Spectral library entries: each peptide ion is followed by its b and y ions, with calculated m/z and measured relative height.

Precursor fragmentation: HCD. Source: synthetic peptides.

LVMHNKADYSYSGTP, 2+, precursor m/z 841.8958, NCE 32
116.071 100 y1
213.160 61 b2
217.118 23 y2
481.259 23 b4
595.302 15 b5
705.330 15 b12++
733.840 36 b13++
909.461 46 b8
1072.524 19 b9
1322.620 19 b11

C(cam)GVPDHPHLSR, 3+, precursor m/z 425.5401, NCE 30
175.119 10 y1
218.059 44 b2
256.651 10 y4++
262.151 5 y2
305.177 37 y5++
317.128 30 b3
373.706 32 y6++
375.235 16 y3
431.220 9 y7++
479.746 93 y8++
507.235 1 b9++
512.294 19 y4
529.281 12 y9++
557.791 7 y10++
609.347 100 y5
666.266 1 b6
746.406 9 y6
861.433 6 y7
958.485 6 y8

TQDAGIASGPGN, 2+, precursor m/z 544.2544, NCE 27
133.061 22 y1
190.082 6 y2
230.114 20 b2
287.135 100 y3
344.156 72 y4
345.140 17 b3
416.178 9 b4
431.188 48 y5
473.199 12 b5
502.226 78 y6
586.283 23 b6
615.310 5 y7
657.320 10 b7
672.331 4 y8
743.368 1 y9
744.352 6 b8
801.374 11 b9
858.395 1 y10
955.448 3 b11

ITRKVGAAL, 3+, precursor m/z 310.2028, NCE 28
132.102 100 y1
203.139 11 y2
215.139 8 b2
299.705 2 b5++
328.216 5 b6++
363.735 19 b7++
371.240 10 b3
399.253 19 b8++
408.259 23 y8++
499.335 9 b4
598.404 9 b5
655.425 12 b6
726.462 22 b7

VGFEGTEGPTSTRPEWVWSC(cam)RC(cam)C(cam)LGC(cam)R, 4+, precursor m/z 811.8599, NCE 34
157.097 14 b2
175.119 29 y1
304.166 13 b3
392.171 6 y3
505.255 4 y4
757.318 10 y11++
757.333 10 y17+++
823.366 19 y19+++
825.316 5 y6
842.373 82 y20+++
850.357 10 y12++
885.388 43 y21+++
919.070 21 y22+++
938.077 100 y23+++
963.405 11 y14++
975.442 31 b10
981.091 48 y24+++
981.418 78 y7
1030.114 9 y25+++
1049.121 33 y26+++

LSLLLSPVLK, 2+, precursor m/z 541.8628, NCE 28
147.113 26 y1
201.123 46 b2
260.197 8 y2
314.207 25 b3
427.292 24 b4
441.805 10 y8++
543.350 48 y5
656.434 100 y6
769.518 64 y7
882.602 37 y8
969.634 14 y9

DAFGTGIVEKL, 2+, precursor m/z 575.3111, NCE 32
132.102 11 y1
187.071 41 b2
260.197 41 y2
334.140 10 b3
380.234 2 y7++
389.239 30 y3
391.161 6 b4
482.279 5 y9++
488.308 33 y4
492.209 3 b5
549.230 4 b6
601.392 7 y5
658.413 27 y6
662.314 5 b7
759.461 30 y7
816.483 100 y8
963.551 41 y9

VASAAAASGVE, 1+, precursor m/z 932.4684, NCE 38
148.060 36 y1
171.113 85 b2
247.129 29 y2
258.145 66 b3
304.150 9 y3
329.182 63 b4
391.182 9 y4
400.219 100 b5
462.219 4 y5
471.256 57 b6
542.293 12 b7
629.325 2 b8
686.347 3 b9

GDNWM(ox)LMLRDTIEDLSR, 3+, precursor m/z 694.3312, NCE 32
173.056 12 b2
175.119 15 y1
262.151 7 y2
287.099 14 b3
375.235 40 y3
473.178 5 b4
490.262 16 y4
552.786 30 y9++
609.328 40 y10++
619.305 35 y5
620.213 3 b5
674.848 62 y11++
731.390 100 y12++
732.389 50 y6
804.908 67 y13++
833.436 9 y7
864.338 1 b7
897.948 25 y14++
948.463 11 y8
954.969 9 y15++

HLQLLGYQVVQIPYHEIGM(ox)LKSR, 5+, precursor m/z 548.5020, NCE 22
251.150 4 b2
303.192 9 b5++
331.703 12 b6++
379.209 6 b3
413.235 22 b7++
449.568 8 y11+++
475.260 7 y8++
477.264 18 b8++
487.262 13 y12+++
492.293 36 b4
526.798 13 b9++
529.949 28 y13+++
543.790 3 y9++
562.971 98 y14+++
576.332 4 b10++
595.994 100 y15+++
597.330 5 b15+++
605.377 30 b5
638.680 36 y16+++
662.398 84 b6
673.848 64 y11++
693.035 8 y17+++
712.042 17 y18+++
730.390 21 y12++
794.419 21 y13++
825.462 24 b7
826.451 10 b21+++
843.953 14 y14++
893.488 6 y15++
949.514 3 y8
953.520 23 b8
1052.589 8 b9